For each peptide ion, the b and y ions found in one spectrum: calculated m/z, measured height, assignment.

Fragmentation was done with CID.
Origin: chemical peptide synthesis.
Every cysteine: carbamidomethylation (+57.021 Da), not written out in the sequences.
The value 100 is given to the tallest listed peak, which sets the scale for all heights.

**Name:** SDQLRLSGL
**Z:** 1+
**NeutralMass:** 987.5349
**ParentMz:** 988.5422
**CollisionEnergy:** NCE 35
331.125  2 [b3]
444.209  1 [b4]
545.341  2 [y5]
600.310  7 [b5]
658.425  2 [y6]
713.394  2 [b6]
786.483  100 [y7]
800.426  2 [b7]
857.448  4 [b8]

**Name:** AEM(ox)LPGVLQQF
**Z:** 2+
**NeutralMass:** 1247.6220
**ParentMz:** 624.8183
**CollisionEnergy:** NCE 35
294.145  8 [y2]
348.122  24 [b3]
422.203  11 [y3]
461.206  48 [b4]
535.287  53 [y4]
558.259  3 [b5]
615.281  9 [b6]
691.377  3 [y6]
714.349  64 [b7]
788.430  100 [y7]
827.433  22 [b8]
901.514  3 [y8]
955.492  8 [b9]
1083.550  2 [b10]

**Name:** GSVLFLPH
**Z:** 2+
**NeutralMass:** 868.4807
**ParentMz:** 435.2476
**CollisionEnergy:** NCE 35
156.077  2 [y1]
244.129  15 [b3]
253.130  10 [y2]
313.687  2 [y5++]
357.213  56 [b4]
363.221  26 [y6++]
366.214  33 [y3]
406.737  2 [y7++]
504.282  28 [b5]
513.282  100 [y4]
617.366  10 [b6]
626.366  45 [y5]
725.434  3 [y6]

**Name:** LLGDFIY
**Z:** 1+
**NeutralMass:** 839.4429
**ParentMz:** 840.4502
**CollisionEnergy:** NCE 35
399.224  9 [b4]
442.234  3 [y3]
546.292  45 [b5]
614.282  13 [y5]
659.376  100 [b6]
727.366  2 [y6]

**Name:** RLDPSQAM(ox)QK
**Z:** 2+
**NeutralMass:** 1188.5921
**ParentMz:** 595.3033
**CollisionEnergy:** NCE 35
270.192  3 [b2]
275.171  2 [y2]
385.219  100 [b3]
422.207  2 [y3]
458.221  3 [b8++]
493.244  3 [y4]
569.304  2 [b5]
697.363  6 [b6]
768.400  7 [b7]
805.387  77 [y7]
915.435  7 [b8]
920.414  1 [y8]
1043.494  4 [b9]

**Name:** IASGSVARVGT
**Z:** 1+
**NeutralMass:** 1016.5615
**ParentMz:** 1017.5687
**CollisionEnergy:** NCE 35
416.214  2 [b5]
432.257  5 [y4]
503.294  7 [y5]
515.282  7 [b6]
586.320  11 [b7]
602.362  7 [y6]
689.394  9 [y7]
742.421  100 [b8]
746.416  15 [y8]
833.448  23 [y9]
841.489  23 [b9]
898.510  58 [b10]
904.485  5 [y10]

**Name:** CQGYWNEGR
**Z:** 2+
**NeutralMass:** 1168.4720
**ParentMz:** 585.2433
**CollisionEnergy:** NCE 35
175.119  2 [y1]
232.140  10 [y2]
289.096  22 [b2]
331.156  2 [y5++]
346.118  16 [b3]
361.183  9 [y3]
412.688  3 [y6++]
441.199  2 [y7++]
475.226  34 [y4]
505.228  6 [y8++]
509.181  16 [b4]
661.305  61 [y5]
695.261  6 [b5]
809.304  4 [b6]
824.369  15 [y6]
881.390  100 [y7]
938.346  5 [b7]
995.368  2 [b8]
1009.449  2 [y8]

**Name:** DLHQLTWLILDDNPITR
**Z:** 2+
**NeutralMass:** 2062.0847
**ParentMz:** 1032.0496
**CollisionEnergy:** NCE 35
366.177  9 [b3]
389.251  2 [y3]
486.303  17 [y4]
494.236  18 [b4]
560.811  1 [b9++]
585.330  2 [y10++]
600.346  48 [y5]
607.320  27 [b5]
617.353  1 [b10++]
678.370  1 [y11++]
708.367  21 [b6]
715.373  35 [y6]
728.893  1 [y12++]
732.380  2 [b12++]
785.435  2 [y13++]
789.402  2 [b13++]
830.400  59 [y7]
837.928  2 [b14++]
849.465  7 [y14++]
894.447  35 [b7]
917.994  78 [y15++]
943.484  100 [y8]
944.994  12 [b16++]
974.536  34 [y16++]
1007.531  62 [b8]
1056.568  74 [y9]
1120.615  62 [b9]
1169.652  75 [y10]
1233.699  37 [b10]
1348.726  16 [b11]
1355.732  46 [y11]
1456.779  60 [y12]
1463.753  18 [b12]
1569.864  21 [y13]
1577.796  9 [b13]
1697.922  13 [y14]
1787.933  2 [b15]
1888.980  2 [b16]

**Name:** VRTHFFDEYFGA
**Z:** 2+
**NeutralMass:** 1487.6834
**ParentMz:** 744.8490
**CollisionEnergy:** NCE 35
294.145  6 [y3]
452.227  9 [b7++]
457.208  3 [y4]
494.283  6 [b4]
516.749  14 [b8++]
586.251  4 [y5]
598.280  35 [b9++]
641.352  13 [b5]
671.814  100 [b10++]
695.315  6 [y11++]
700.325  33 [b11++]
701.278  23 [y6]
788.420  10 [b6]
848.346  5 [y7]
903.447  14 [b7]
995.415  3 [y8]
1032.490  13 [b8]
1132.473  1 [y9]
1195.553  23 [b9]
1233.521  2 [y10]
1342.621  1 [b10]

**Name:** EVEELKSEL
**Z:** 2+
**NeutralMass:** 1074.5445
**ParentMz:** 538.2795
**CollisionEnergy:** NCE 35
229.118  7 [b2]
261.145  7 [y2]
348.177  11 [y3]
358.161  4 [b3]
359.703  3 [y6++]
408.211  4 [b7++]
424.224  14 [y7++]
472.732  45 [b8++]
473.758  20 [y8++]
476.271  100 [y4]
487.203  7 [b4]
589.356  35 [y5]
600.288  8 [b5]
718.398  22 [y6]
728.383  3 [b6]
815.415  18 [b7]
847.441  27 [y7]
944.457  18 [b8]